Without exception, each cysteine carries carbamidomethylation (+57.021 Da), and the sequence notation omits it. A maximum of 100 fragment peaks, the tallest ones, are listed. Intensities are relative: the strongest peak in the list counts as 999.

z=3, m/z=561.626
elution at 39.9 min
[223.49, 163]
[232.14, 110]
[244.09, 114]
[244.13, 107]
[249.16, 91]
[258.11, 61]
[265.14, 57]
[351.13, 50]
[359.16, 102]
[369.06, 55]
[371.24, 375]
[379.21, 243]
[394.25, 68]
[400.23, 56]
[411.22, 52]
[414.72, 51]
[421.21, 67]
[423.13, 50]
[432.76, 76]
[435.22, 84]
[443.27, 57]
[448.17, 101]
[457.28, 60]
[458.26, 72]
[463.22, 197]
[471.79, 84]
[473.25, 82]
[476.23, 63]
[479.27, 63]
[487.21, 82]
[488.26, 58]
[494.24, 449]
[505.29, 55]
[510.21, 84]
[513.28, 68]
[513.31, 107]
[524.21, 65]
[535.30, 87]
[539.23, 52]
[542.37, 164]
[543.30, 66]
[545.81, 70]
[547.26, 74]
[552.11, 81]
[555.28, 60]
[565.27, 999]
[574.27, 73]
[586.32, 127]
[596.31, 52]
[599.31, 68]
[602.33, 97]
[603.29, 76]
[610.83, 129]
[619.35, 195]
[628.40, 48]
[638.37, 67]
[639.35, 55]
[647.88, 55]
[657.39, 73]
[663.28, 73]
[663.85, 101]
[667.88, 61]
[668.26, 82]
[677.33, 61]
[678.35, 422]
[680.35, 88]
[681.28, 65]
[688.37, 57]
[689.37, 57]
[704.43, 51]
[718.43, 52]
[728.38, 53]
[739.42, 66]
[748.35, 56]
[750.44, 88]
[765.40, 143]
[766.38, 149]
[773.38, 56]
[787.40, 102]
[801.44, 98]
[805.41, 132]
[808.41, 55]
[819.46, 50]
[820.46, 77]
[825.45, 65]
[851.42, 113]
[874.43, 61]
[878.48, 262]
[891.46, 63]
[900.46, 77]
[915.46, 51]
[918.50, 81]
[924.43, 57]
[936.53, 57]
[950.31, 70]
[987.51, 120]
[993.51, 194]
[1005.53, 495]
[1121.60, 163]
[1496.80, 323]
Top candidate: ADYIVKDISLADFGR
Chance of being right: 90%
Modified residues: none
Chemical formula: C76H119N19O24
Monoisotopic mass: 1681.8675 Da
Bonds covered: 11 of 14
Organism: Caulobacter vibrioides
Fragment annotation: [(232.14, "y(2)"), (244.13, "internal KD"), (379.21, "y(3)"), (463.22, "b(4)"), (476.23, "y(4)-H2O"), (494.24, "y(4)"), (547.26, "y(5)-H2O"), (565.27, "y(5)"), (586.32, "b(11)-H2O(2+)"), (602.33, "y(11)-NH3(2+)"), (610.83, "y(11)(2+)"), (678.35, "y(6)"), (748.35, "y(7)-NH3"), (765.40, "y(7)"), (787.40, "b(7)-H2O"), (805.41, "b(7)"), (878.48, "y(8)"), (918.50, "b(8)"), (987.51, "b(9)-H2O"), (993.51, "y(9)"), (1005.53, "b(9)"), (1121.60, "y(10)"), (1496.80, "y(13)")]

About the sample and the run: The sample comes from Caulobacter vibrioides NA1000. The digesting enzyme was trypsin. The mass spectrometer was timsTOF Pro.